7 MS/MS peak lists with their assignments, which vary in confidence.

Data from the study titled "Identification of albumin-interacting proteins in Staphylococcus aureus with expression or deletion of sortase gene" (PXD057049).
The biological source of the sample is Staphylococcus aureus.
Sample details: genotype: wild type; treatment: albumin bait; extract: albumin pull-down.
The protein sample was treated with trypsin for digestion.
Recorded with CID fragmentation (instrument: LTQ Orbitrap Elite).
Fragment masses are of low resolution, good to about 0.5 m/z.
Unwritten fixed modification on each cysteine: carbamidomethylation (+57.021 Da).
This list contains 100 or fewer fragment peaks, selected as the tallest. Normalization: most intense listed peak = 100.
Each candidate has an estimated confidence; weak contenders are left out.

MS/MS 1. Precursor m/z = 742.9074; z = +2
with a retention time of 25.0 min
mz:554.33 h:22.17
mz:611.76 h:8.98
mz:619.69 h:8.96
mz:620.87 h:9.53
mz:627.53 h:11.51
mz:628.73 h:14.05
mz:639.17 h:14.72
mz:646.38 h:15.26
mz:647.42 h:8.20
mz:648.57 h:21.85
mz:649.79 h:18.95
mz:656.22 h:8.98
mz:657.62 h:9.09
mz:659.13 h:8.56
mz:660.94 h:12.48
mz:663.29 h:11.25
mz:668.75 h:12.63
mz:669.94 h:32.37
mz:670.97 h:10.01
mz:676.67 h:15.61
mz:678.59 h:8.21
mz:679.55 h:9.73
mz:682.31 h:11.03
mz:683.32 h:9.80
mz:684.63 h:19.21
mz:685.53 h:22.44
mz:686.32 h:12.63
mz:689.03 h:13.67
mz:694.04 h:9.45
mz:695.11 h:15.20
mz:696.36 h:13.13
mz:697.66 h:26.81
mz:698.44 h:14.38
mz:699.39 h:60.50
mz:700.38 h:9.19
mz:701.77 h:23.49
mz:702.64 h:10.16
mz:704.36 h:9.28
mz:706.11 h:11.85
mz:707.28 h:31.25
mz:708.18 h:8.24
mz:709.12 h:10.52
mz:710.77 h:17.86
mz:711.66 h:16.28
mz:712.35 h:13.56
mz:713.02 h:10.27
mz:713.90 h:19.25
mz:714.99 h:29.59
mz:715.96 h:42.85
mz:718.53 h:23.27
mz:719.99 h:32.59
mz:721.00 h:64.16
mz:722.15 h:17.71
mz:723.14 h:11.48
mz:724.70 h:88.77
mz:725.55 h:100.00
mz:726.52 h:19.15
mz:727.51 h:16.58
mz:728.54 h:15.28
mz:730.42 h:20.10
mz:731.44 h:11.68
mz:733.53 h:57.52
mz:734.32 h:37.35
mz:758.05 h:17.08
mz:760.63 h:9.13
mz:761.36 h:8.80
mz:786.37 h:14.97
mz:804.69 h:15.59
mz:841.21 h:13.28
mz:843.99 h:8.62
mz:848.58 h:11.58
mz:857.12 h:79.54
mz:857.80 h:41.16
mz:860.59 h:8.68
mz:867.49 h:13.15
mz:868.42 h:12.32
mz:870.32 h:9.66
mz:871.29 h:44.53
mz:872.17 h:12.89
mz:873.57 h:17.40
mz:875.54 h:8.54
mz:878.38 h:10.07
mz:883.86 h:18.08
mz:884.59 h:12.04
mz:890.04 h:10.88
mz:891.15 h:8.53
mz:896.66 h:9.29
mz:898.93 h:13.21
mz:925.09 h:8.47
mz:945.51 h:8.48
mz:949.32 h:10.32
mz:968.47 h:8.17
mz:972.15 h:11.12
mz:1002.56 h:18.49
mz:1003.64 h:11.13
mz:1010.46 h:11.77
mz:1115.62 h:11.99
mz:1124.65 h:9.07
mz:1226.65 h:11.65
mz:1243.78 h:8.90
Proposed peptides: {"LKQLGADIERIND": "99%"}
Molecular formula: C63H109N19O22; Cleavages seen: 6 of 12
Matched peaks: [(646.38, "y5"), (647.42, "y5 isotope"), (733.53, "precursor-H2O++"), (945.51, "y8"), (968.47, "b9"), (1002.56, "y9"), (1003.64, "y9 isotope"), (1115.62, "y10"), (1124.65, "b10")]

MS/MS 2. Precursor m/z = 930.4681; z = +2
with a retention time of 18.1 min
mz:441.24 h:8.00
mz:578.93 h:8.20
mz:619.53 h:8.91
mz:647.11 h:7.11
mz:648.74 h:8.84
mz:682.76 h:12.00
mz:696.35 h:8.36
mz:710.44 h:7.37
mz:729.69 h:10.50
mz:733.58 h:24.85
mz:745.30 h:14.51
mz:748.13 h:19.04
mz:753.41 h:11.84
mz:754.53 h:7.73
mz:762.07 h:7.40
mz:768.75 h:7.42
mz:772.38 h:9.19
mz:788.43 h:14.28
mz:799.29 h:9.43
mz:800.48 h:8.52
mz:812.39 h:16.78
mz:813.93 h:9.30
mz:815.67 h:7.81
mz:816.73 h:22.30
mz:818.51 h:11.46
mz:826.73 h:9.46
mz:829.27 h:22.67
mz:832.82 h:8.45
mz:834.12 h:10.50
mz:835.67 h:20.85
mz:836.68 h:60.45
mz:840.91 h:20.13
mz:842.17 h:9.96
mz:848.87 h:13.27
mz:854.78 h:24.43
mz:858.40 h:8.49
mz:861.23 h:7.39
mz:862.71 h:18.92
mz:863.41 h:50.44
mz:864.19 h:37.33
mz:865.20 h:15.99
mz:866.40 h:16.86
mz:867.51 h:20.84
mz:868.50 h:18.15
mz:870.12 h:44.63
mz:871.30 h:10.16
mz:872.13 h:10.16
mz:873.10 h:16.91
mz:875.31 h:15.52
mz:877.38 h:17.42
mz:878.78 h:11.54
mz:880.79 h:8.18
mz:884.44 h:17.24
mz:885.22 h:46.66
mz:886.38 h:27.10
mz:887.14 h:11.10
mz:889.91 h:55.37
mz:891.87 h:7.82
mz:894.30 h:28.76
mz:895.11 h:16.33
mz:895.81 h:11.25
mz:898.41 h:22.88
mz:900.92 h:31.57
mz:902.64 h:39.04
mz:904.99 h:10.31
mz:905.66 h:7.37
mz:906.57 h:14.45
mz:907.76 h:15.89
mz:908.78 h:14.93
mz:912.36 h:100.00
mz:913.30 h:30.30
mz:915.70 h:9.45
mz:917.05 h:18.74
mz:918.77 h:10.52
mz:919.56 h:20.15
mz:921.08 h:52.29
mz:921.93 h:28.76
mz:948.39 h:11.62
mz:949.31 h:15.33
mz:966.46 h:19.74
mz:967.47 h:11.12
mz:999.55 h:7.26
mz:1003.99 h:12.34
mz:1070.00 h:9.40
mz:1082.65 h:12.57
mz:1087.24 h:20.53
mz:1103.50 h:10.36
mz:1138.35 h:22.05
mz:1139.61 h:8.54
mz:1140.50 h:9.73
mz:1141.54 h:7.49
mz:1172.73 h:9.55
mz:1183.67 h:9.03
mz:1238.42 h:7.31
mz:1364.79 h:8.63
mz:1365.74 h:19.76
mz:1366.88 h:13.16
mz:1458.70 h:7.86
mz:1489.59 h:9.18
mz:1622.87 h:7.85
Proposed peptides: {"NMGVEEQADEVQKVKR": "90%"}
Molecular formula: C76H130N24O28S; Cleavages seen: 2 of 15
Matched peaks: [(788.43, "b7"), (921.08, "precursor-H2O++"), (1103.50, "b10"), (1183.67, "y10-NH3")]

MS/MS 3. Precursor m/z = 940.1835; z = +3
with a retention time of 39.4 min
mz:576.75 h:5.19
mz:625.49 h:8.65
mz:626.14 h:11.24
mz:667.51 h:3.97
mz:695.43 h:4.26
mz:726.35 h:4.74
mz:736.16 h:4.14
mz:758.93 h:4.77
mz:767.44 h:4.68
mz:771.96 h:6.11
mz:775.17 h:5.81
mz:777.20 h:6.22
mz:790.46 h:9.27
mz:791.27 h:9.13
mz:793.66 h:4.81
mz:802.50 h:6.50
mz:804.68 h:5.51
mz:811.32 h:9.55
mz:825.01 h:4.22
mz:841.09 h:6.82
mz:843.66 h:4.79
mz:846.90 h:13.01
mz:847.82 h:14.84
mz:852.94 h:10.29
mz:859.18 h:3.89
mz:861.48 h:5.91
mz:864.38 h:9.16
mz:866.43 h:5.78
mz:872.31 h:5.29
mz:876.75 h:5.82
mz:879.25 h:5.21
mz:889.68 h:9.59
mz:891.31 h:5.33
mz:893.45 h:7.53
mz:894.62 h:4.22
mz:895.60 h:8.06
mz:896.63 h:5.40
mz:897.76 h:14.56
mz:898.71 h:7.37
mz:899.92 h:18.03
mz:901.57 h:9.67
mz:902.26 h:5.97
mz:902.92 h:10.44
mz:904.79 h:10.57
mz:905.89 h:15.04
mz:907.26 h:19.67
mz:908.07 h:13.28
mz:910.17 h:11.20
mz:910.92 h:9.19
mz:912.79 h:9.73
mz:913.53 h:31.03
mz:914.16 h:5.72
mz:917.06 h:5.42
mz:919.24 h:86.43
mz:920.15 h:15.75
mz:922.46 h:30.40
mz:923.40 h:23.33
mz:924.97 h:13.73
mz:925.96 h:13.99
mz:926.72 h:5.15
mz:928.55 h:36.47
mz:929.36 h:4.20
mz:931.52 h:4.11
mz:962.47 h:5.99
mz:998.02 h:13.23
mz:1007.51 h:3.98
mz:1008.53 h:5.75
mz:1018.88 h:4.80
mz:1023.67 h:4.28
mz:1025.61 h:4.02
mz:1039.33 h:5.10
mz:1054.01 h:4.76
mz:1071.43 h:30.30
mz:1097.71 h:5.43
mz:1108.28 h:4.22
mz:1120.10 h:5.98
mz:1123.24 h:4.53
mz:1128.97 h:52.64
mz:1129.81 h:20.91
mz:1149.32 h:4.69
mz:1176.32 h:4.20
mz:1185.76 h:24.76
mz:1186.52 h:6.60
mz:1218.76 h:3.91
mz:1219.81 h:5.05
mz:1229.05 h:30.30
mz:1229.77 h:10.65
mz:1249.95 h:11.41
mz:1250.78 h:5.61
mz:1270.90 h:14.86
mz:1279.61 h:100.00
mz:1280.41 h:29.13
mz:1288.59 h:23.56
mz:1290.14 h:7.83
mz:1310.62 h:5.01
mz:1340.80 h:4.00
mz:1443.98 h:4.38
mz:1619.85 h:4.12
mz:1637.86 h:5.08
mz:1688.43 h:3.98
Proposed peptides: {"NM(+15.99)TSLDFAEITKTTPEKSLLKPLPK": "99%"}
Molecular formula: C126H212N30O40S; Cleavages seen: 11 of 24
Matched peaks: [(625.49, "y11++"), (695.43, "y6"), (790.46, "y14++ or y7-H2O"), (841.09, "y15++"), (895.60, "y8"), (896.63, "y8 isotope"), (897.76, "y16++"), (1007.51, "b9-H2O"), (1023.67, "y9"), (1025.61, "b9"), (1071.43, "y19++"), (1128.97, "y20++"), (1229.05, "y22++"), (1249.95, "y11"), (1250.78, "y11 isotope"), (1279.61, "y23++"), (1288.59, "b23++")]

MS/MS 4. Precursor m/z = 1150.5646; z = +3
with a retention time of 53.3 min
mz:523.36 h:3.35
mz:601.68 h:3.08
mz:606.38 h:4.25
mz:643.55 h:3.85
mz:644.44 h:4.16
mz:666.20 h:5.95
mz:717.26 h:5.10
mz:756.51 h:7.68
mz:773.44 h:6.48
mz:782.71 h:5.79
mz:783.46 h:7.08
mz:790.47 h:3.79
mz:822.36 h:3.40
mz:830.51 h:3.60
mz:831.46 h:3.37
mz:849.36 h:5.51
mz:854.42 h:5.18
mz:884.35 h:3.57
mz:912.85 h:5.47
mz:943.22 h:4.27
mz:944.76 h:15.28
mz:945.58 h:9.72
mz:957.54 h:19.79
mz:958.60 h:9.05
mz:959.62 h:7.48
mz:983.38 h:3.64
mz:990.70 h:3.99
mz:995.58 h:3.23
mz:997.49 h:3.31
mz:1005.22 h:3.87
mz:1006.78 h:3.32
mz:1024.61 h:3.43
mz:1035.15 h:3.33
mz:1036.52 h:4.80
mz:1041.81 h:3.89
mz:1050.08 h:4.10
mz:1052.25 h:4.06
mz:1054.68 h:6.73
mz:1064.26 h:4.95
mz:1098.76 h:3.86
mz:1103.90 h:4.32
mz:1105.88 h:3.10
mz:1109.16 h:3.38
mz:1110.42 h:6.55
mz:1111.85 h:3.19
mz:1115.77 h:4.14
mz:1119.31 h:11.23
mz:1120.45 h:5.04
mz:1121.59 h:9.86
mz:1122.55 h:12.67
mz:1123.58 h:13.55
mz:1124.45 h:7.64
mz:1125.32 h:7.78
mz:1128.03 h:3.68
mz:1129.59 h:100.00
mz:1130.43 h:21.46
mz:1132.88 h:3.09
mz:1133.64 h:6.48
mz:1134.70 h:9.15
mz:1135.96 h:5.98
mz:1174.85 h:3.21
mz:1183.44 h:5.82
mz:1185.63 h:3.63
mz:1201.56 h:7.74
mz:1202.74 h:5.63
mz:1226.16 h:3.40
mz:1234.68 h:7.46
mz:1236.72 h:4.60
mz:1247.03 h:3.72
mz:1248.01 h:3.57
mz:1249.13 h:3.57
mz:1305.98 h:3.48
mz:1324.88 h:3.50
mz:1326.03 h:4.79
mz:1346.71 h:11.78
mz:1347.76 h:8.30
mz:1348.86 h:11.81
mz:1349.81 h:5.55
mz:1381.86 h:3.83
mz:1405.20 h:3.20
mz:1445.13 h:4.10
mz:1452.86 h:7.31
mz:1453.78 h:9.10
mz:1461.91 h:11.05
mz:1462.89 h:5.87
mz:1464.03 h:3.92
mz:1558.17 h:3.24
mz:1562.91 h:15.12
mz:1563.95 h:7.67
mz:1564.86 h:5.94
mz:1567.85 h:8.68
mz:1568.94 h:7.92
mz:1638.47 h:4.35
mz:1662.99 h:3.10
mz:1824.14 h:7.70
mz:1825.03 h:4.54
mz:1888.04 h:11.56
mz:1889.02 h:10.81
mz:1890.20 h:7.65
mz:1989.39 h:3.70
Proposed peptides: {"RSENGVISNPFFLTPEESVYEAEALM(+15.99)GKYR": "99%"}
Molecular formula: C153H233N39O50S; Cleavages seen: 11 of 29
Matched peaks: [(523.36, "y4"), (643.55, "b6"), (756.51, "b7"), (783.46, "y6"), (830.51, "b15++"), (944.76, "y16++"), (957.54, "b9"), (958.60, "b9 isotope"), (1346.71, "y11"), (1348.86, "b12"), (1349.81, "b12 isotope"), (1453.78, "y25++"), (1461.91, "b13"), (1462.89, "b13 isotope"), (1562.91, "b14"), (1563.95, "b14 isotope"), (1888.04, "y16"), (1889.02, "y16 isotope")]

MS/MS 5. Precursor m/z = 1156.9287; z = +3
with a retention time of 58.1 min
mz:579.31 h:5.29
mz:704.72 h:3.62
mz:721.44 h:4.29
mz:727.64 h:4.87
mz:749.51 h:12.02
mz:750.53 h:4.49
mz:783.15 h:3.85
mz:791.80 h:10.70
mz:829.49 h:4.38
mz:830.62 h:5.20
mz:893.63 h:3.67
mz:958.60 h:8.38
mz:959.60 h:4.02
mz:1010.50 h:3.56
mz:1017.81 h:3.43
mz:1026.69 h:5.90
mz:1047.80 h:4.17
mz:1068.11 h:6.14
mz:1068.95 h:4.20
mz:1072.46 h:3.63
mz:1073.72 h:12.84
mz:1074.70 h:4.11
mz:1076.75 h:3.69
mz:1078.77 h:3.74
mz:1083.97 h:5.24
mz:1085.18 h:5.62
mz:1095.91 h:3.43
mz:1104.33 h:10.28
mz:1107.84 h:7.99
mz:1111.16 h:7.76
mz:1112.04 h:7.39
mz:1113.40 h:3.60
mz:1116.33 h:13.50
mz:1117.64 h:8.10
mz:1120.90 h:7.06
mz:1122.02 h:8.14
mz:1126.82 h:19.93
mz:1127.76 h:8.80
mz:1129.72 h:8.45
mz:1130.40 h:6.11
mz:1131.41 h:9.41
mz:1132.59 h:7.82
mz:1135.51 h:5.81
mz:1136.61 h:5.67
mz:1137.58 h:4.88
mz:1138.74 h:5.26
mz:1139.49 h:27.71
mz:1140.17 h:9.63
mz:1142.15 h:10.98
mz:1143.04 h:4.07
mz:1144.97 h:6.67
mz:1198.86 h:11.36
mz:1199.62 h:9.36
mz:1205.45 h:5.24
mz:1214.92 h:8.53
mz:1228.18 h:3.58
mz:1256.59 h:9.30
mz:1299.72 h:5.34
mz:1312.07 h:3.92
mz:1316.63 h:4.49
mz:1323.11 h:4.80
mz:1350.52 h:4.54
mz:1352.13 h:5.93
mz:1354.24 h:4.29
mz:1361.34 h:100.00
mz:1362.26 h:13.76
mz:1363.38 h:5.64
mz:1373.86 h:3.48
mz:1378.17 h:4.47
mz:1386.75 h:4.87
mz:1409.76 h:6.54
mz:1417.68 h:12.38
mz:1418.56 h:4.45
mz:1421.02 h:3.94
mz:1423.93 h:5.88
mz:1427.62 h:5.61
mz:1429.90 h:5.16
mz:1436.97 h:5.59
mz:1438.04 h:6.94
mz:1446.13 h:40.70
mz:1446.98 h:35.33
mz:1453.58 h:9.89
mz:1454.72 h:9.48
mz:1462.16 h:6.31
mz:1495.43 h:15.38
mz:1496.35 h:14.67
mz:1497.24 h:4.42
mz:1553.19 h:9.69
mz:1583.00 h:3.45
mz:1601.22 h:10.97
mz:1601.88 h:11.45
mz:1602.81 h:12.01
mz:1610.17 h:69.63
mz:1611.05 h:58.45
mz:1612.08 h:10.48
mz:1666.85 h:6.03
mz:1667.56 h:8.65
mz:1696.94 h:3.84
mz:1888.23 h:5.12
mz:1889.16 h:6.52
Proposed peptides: {"HINDVGIPVVFIINQIDKHQDDELSFSTFK": "99%"}
Molecular formula: C158H242N40O48; Cleavages seen: 13 of 29
Matched peaks: [(579.31, "b5"), (749.51, "b7"), (750.53, "b7 isotope"), (830.62, "b15++"), (958.60, "y8"), (959.60, "y8 isotope"), (1073.72, "y9 or y28+++"), (1139.49, "y19++"), (1198.86, "b21++"), (1256.59, "b22++"), (1316.63, "y11"), (1417.68, "b13 or y24++"), (1446.13, "y25++"), (1453.58, "y12"), (1454.72, "y12 isotope"), (1495.43, "y26++"), (1553.19, "y27++"), (1610.17, "y28++"), (1696.94, "y14"), (1888.23, "b17"), (1889.16, "b17 isotope")]

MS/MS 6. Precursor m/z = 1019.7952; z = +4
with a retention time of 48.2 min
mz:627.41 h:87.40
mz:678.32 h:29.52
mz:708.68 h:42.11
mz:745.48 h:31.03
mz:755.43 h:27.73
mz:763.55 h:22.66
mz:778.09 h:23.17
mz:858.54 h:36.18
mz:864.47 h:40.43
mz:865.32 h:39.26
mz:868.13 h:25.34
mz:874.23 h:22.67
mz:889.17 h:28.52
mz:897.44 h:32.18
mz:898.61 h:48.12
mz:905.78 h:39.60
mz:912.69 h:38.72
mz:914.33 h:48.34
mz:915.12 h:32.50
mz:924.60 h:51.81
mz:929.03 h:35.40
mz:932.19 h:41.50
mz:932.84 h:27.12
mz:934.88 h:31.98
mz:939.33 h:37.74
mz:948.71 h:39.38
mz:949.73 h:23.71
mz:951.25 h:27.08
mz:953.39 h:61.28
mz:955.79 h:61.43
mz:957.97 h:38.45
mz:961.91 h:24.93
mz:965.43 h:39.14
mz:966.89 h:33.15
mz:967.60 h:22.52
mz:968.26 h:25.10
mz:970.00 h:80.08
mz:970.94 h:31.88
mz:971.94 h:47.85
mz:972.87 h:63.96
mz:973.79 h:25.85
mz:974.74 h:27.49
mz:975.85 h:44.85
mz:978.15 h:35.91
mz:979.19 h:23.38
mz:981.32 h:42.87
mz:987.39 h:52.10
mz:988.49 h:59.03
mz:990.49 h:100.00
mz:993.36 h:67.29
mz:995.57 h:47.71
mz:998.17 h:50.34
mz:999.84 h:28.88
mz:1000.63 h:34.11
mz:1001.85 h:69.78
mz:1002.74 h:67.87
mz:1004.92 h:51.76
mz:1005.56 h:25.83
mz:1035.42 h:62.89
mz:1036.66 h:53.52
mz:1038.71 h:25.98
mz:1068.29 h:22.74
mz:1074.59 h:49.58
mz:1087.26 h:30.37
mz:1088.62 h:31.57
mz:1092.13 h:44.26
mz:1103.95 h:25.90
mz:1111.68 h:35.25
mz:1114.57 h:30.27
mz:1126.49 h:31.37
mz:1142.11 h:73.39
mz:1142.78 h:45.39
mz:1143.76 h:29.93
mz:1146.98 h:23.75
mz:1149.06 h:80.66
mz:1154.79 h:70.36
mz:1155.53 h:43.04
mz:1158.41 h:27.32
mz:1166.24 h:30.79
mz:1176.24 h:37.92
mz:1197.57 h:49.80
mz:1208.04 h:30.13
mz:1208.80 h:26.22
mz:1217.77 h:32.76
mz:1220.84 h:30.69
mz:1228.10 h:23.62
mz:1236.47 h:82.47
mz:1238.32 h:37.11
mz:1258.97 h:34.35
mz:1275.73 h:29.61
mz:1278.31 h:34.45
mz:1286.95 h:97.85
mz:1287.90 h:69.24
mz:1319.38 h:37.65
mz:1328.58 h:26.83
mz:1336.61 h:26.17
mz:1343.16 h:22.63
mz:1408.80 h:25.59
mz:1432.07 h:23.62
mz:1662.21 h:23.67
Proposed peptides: {"STDLAKELIKYNQTGMTLNQVAQIQAGLQYKPQVQR": "50%", "STDLAKELIKYNQTGMTLNQVAQLQAGLQYKPQVQR": "50%"}
The I/L forms fit the peaks equally well.
Matched peaks (best match): [(627.41, "y5"), (745.48, "b7"), (755.43, "y6"), (858.54, "b8"), (1035.42, "y18++"), (1142.11, "y20++"), (1208.04, "y21++"), (1236.47, "y22++"), (1286.95, "y23++")]

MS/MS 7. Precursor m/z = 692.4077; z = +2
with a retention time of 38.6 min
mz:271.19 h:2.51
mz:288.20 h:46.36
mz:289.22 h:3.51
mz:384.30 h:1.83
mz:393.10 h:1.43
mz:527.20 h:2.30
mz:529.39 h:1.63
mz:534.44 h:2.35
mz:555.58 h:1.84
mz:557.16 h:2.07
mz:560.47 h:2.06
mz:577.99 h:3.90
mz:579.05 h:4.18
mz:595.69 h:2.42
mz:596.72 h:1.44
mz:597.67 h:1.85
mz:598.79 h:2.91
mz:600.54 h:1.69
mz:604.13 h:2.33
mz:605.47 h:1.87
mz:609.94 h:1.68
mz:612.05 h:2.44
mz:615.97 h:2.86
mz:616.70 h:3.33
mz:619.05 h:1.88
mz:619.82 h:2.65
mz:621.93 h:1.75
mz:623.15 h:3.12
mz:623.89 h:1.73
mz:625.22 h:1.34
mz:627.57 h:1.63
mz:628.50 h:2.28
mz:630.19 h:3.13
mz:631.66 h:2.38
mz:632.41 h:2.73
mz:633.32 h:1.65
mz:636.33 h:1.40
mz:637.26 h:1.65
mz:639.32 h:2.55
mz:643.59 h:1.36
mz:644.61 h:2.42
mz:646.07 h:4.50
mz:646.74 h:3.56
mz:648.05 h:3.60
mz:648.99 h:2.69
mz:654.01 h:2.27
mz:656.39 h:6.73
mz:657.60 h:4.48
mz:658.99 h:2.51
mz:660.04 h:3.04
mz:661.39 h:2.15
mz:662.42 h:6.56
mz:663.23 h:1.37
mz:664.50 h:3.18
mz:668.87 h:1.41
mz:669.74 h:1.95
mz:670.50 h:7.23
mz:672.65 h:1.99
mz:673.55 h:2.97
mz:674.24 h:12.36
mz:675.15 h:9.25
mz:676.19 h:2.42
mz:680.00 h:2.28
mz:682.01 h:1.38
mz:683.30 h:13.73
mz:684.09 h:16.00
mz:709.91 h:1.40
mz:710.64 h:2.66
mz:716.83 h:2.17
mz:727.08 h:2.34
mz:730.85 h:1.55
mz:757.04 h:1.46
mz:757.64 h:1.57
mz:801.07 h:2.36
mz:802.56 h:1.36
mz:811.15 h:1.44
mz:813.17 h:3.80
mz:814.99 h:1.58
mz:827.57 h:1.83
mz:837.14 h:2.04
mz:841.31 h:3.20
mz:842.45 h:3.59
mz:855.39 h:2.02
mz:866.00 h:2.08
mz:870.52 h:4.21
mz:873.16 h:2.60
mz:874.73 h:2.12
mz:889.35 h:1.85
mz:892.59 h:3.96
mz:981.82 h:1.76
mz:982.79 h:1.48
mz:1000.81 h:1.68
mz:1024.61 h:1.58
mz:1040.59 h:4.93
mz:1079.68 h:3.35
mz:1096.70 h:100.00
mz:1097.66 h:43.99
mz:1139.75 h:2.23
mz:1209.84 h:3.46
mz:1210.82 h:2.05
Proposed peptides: {"NLVGILTNRDLR": "99%"}
Molecular formula: C59H106N20O18; Cleavages seen: 3 of 11
Matched peaks: [(288.20, "y2"), (656.39, "y5-NH3"), (673.55, "y5"), (683.30, "precursor-H2O++"), (870.52, "y7-NH3"), (1079.68, "b10-NH3"), (1096.70, "b10"), (1097.66, "b10 isotope"), (1139.75, "y10-NH3"), (1209.84, "b11"), (1210.82, "b11 isotope")]